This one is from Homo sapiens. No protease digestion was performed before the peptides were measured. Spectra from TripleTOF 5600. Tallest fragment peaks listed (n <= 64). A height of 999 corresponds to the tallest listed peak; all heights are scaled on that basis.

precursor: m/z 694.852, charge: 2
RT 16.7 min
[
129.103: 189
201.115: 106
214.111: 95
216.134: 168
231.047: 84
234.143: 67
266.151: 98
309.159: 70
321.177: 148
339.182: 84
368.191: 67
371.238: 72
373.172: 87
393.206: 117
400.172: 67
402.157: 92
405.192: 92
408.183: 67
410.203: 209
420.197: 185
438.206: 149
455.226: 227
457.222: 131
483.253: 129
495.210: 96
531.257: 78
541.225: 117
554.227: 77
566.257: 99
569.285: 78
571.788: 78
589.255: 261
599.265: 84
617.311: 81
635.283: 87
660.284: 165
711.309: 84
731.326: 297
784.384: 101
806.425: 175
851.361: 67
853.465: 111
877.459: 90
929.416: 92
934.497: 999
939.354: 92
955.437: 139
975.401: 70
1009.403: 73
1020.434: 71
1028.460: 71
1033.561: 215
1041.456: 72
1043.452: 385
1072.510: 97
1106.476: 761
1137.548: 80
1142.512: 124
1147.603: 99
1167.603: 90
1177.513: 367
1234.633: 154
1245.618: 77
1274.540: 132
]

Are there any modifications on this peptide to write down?
No reportable modification.

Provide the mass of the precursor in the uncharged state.
First m/z − 1.00728, then × 2: 1387.689 Da.

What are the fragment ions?
234.143 = y2 +KS, 321.177 = y3 +S, 806.425 = y8, 877.459 = y9 +A, 934.497 = y10 +G, 1033.561 = y11 +V, 1147.603 = y12 +N, 1234.633 = y13 +S, 455.226 = b5, 955.437 = b11, 216.134 = y2-H2O, 438.206 = b5-NH3, 495.210 = b6-NH3, 566.257 = b7-NH3, 1137.548 = b13-H2O, 214.111 = a3, 373.172 = int(GSLD)

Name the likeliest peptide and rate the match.
1) GPSNVGAGSLDISKS (0.99)

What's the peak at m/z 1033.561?
You are looking at y11 at m/z 1033.561, which corresponds to the last 11 residues (VGAGSLDISKS), charge 1+.

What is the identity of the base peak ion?
The ion y10 accounts for m/z 934.497: the last 10 residues (GAGSLDISKS), charge 1+.

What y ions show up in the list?
y2, y3, y8, y9, y10, y11, y12 and y13.

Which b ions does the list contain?
b5 and b11.